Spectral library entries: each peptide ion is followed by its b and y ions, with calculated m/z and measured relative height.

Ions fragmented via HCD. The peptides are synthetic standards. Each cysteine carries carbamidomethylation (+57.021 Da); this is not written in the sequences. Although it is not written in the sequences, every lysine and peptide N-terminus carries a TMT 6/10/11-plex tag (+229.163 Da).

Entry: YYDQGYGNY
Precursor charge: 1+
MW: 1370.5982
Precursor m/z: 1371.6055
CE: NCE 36
       mz intensity       Ion
-----------------------------
  296.124         1       y_2
  393.234        50       b_1
  556.297        18       b_2
  671.324       100       b_3
  799.382        21       b_4
  856.404        22       b_5
 1019.467         5       b_6
 1076.489         4       b_7
 1190.532         2       b_8
$$$$

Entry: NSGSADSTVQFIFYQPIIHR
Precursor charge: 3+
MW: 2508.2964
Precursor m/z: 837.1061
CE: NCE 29
       mz intensity       Ion
-----------------------------
  175.119        25       y_1
  312.178        14       y_2
  344.213         2       b_1
  425.262         8       y_3
  488.267         4       b_3
  537.298         6    y_8^2+
  538.346         4       y_4
  575.299         8       b_4
  593.840         4    y_9^2+
  635.399        67       y_5
  646.336        12       b_5
  667.374         2   y_10^2+
  731.404         4   y_11^2+
  761.363        27       b_6
  763.457        31       y_6
  831.462        49   y_13^2+
  848.395        18       b_7
  926.521        57       y_7
  949.442        49       b_8
 1048.511        45       b_9
 1073.589       100       y_8
 1176.569        45      b_10
 1186.673        41       y_9
 1323.638        18      b_11
 1333.742        31      y_10
 1436.722         8      b_12
 1461.800        18      y_11
$$$$

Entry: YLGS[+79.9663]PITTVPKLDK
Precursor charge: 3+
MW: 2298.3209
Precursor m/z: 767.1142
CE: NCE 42
       mz intensity       Ion
-----------------------------
  376.276       100       y_1
  393.234        81       b_1
  481.326         3    y_4^2+
  491.303        20       y_2
  506.318        42       b_2
  529.852        95    y_5^2+
  563.339        29       b_3
  579.387        16    y_6^2+
  604.387        18       y_3
  629.910         6    y_7^2+
  680.434        12    y_8^2+
  736.976         2    y_9^2+
  785.503        11   y_10^2+
  961.645         5       y_4
 1058.697        53       y_5
 1157.766         4       y_6
 1258.813         3       y_7
 1359.861         2       y_8
$$$$

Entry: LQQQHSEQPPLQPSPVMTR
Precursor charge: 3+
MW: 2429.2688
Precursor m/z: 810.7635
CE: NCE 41
       mz intensity       Ion
-----------------------------
  175.119        48       y_1
  276.167         8       y_2
  343.254        44       b_1
  407.207         9       y_3
  432.748        30    b_5^2+
  471.313        61       b_2
  476.264        31    b_6^2+
  506.276         7       y_4
  540.785        21    b_7^2+
  599.371        64       b_3
  603.328        16       y_5
  604.815         9    b_8^2+
  611.834         8   y_11^2+
  690.360        11       y_6
  727.430       100       b_4
  787.413        74       y_7
  864.489        19       b_5
  915.472        11       y_8
  916.460        11   y_16^2+
  951.521         6       b_6
 1028.556        14       y_9
 1080.564        13       b_7
 1125.609        28      y_10
 1208.622         6       b_8
 1222.661        26      y_11
$$$$

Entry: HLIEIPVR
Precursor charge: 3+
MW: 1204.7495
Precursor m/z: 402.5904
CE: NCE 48
       mz intensity       Ion
-----------------------------
  175.119        38       y_1
  184.118         6    b_1^2+
  186.124         2    y_3^2+
  274.187         7       y_2
  367.229       100       b_1
  371.240        23       y_3
  480.313        25       b_2
  484.324         6       y_4
  593.397         3       b_3
  613.367         4       y_5
$$$$

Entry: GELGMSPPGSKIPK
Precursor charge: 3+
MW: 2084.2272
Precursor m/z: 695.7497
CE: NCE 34
       mz intensity       Ion
-----------------------------
  287.192         8       b_1
  376.276        17       y_1
  416.234        32       b_2
  472.339        12    y_4^2+
  473.328       100       y_2
  515.855        10    y_5^2+
  529.318        16       b_3
  544.366         4    y_6^2+
  586.340        17       b_4
  586.413         7       y_3
  592.892        16    y_7^2+
  641.418        96    y_8^2+
  684.934        33    y_9^2+
  717.380        27       b_5
  750.418        37   b_11^2+
  778.965        15   y_11^2+
  804.412        40       b_6
  806.960        31   b_12^2+
  835.507        10   y_12^2+
  900.029         2   y_13^2+
  943.670         2       y_4
 1030.703         1       y_5
 1087.724         3       y_6
 1142.571         1      b_10
 1184.777         6       y_7
 1281.829         4       y_8
$$$$

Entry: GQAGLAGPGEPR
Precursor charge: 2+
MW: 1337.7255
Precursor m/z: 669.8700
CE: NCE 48
       mz intensity       Ion
-----------------------------
  175.119        57       y_1
  272.172       100       y_2
  287.192        24       b_1
  415.250        30       b_2
  486.287        19       b_3
  543.309        55       b_4
  555.289         4       y_5
  612.310         5       y_6
  656.393        30       b_5
  727.430        15       b_6
  784.451        18       b_7
  853.453         3       y_9
  938.526         3       b_9
$$$$

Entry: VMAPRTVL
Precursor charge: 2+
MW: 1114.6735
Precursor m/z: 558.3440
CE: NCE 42
       mz intensity       Ion
-----------------------------
  132.102         7       y_1
  231.170        15       y_2
  329.239        47       b_1
  392.739        32    b_5^2+
  443.263         9    b_6^2+
  460.279        56       b_2
  488.319         2       y_4
  492.797         6    b_7^2+
  531.316       100       b_3
  585.372        18       y_5
  628.369         5       b_4
  656.409         9       y_6
  787.449        23       y_7
$$$$

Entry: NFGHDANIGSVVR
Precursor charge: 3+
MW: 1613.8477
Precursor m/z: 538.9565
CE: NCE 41
       mz intensity       Ion
-----------------------------
  175.119        27       y_1
  274.187         4       y_2
  343.185        33    b_4^2+
  344.213        18       b_1
  373.256         3       y_3
  400.698       100    b_5^2+
  436.217        22    b_6^2+
  460.288         6       y_4
  491.282        23       b_2
  493.238        17    b_7^2+
  517.309        47       y_5
  548.303        88       b_3
  549.780         2    b_8^2+
  630.393        15       y_6
  685.362         4       b_4
  744.436        16       y_7
  800.389         3       b_5
  815.473        14       y_8
  930.500         8       y_9
  985.469         1       b_7
$$$$

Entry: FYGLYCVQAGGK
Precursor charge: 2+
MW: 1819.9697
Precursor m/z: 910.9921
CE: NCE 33
       mz intensity       Ion
-----------------------------
  376.276        36       y_1
  377.239       100       b_1
  433.297        30       y_2
  490.319        81       y_3
  540.302        48       b_2
  561.356        73       y_4
  597.323        62       b_3
  689.414        59       y_5
  710.407        59       b_4
  788.483        40       y_6
  873.471        47       b_5
  948.513        57       y_7
 1033.501        54       b_6
 1111.577        37       y_8
 1132.570        29       b_7
 1224.661         7       y_9
 1260.628        28       b_8
 1281.682        30      y_10
 1331.666        18       b_9
 1388.687        11      b_10
 1444.746        37      y_11
$$$$

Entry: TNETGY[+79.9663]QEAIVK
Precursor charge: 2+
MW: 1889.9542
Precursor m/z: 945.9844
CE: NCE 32
       mz intensity       Ion
-----------------------------
  331.218        24       b_1
  376.276       100       y_1
  445.261        18       b_2
  475.344        59       y_2
  574.303        30       b_3
  588.428        22       y_3
  659.465        24       y_4
  675.351        18       b_4
  732.373         9       b_5
  788.508        10       y_5
  916.567         8       y_6
  975.402        10       b_6
 1103.461         5       b_7
 1159.596         3       y_7
 1216.618         9       y_8
 1232.503        13       b_8
 1303.541        15       b_9
 1317.665         8       y_9
 1416.625        12      b_10
 1515.693        13      b_11
 1560.751         3      y_11
$$$$

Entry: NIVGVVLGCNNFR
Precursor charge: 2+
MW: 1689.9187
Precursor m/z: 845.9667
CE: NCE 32
       mz intensity       Ion
-----------------------------
  175.119        24       y_1
  322.187         7       y_2
  344.213        96       b_1
  436.230         5       y_3
  457.297       100       b_2
  550.273         5       y_4
  556.366        72       b_3
  613.387        39       b_4
  710.304         4       y_5
  712.456        53       b_5
  767.325        27       y_6
  811.524        54       b_6
  880.409        28       y_7
  924.608        28       b_7
  979.478        34       y_8
 1078.546        11       y_9
 1135.568        77      y_10
 1141.660         4       b_9
 1234.636        60      y_11
 1255.703         3      b_10
 1347.720        21      y_12
 1369.746         4      b_11
 1516.814         6      b_12
$$$$

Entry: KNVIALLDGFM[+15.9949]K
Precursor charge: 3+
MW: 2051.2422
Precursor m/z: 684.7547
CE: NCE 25
       mz intensity       Ion
-----------------------------
  376.276         3       y_1
  400.773         3    b_3^2+
  421.718         2    y_5^2+
  457.315         9    b_4^2+
  478.260         2    y_6^2+
  492.834        11    b_5^2+
  523.311         5       y_2
  549.376        19    b_6^2+
  605.918        24    b_7^2+
  663.431       100    b_8^2+
  670.380         3       y_3
  691.942         8    b_9^2+
  727.401        11       y_4
  765.476         6   b_10^2+
  838.994         3   b_11^2+
  842.428        13       y_5
  955.512         5       y_6
  984.661         1       b_5
 1068.596         2       y_7
 1097.745         2       b_6
 1139.633         3       y_8
 1210.829         2       b_7
 1252.717         1       y_9
$$$$

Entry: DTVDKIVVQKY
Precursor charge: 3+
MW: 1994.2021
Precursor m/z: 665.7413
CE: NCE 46
       mz intensity       Ion
-----------------------------
  345.197        50       b_1
  446.245        34       b_2
  509.303        42    b_5^2+
  539.339        26       y_2
  545.313        20       b_3
  565.845        29    b_6^2+
  615.379        20    b_7^2+
  660.340       100       b_4
  664.913         9    b_8^2+
  667.398        24       y_3
  668.442         5    y_7^2+
  766.466        23       y_4
  865.534        15       y_5
  978.619         4       y_6
 1017.598         9       b_5
 1130.682         6       b_6
 1229.751         3       b_7
$$$$